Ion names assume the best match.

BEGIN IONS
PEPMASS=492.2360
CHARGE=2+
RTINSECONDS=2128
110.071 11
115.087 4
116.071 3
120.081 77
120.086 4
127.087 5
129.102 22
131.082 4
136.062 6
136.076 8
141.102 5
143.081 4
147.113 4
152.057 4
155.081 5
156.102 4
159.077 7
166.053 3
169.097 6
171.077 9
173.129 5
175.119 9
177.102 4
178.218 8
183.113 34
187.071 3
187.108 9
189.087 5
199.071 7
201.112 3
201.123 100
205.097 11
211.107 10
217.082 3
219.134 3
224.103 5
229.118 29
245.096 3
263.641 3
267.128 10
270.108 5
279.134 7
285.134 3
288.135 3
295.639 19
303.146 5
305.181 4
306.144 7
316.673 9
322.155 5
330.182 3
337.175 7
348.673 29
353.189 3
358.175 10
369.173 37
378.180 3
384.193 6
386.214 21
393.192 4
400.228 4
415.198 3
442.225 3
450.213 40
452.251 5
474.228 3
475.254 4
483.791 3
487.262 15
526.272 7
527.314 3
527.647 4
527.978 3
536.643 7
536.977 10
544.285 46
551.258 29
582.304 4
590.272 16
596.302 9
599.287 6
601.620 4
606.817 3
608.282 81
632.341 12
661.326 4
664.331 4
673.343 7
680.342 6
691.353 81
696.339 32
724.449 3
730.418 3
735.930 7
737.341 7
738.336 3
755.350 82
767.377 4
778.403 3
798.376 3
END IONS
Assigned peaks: 175.119 -> y1 +R | 322.155 -> y2 +M[Oxidation] | 393.192 -> y3 +A | 450.213 -> y4 +G | 551.258 -> y5 +T | 608.282 -> y6 +G | 755.350 -> y7 +F | 378.180 -> y7 2+ | 229.118 -> b2 +EV | 386.214 -> y4-CH4SO | 487.262 -> y5-CH4SO | 267.128 -> y5-H2O 2+ | 544.285 -> y6-CH4SO | 590.272 -> y6-H2O | 295.639 -> y6-H2O 2+ | 691.353 -> y7-CH4SO | 737.341 -> y7-H2O | 369.173 -> y7-H2O 2+ | 211.107 -> b2-H2O | 358.175 -> b3-H2O | 415.198 -> b4-H2O | 201.123 -> a2 | 131.082 -> internal-GT-CO | 159.077 -> internal-GT | 177.102 -> internal-FG-CO | 205.097 -> internal-FG | 288.135 -> internal-FGT-H2O | 306.144 -> internal-FGT | 120.081 -> imm F
Peptide: EVFGTGAM[Oxidation]R (0.99)
Error: +3.3 ppm
Bond coverage: 7 of 8
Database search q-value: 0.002
Order taken from the database: E1-V2

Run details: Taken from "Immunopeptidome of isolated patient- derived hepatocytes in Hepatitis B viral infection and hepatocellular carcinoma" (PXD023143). Source organism: Homo sapiens. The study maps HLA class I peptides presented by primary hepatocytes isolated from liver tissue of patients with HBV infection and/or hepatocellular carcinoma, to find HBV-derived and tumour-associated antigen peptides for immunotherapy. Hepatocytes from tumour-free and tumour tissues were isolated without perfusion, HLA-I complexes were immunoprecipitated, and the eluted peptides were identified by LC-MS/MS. Sample conditions: extract: HLA-I bound peptides (immunoprecipitation). The peptides were measured without protease digestion. The instrument in this experiment was Orbitrap Fusion Lumos; ions were fragmented by HCD.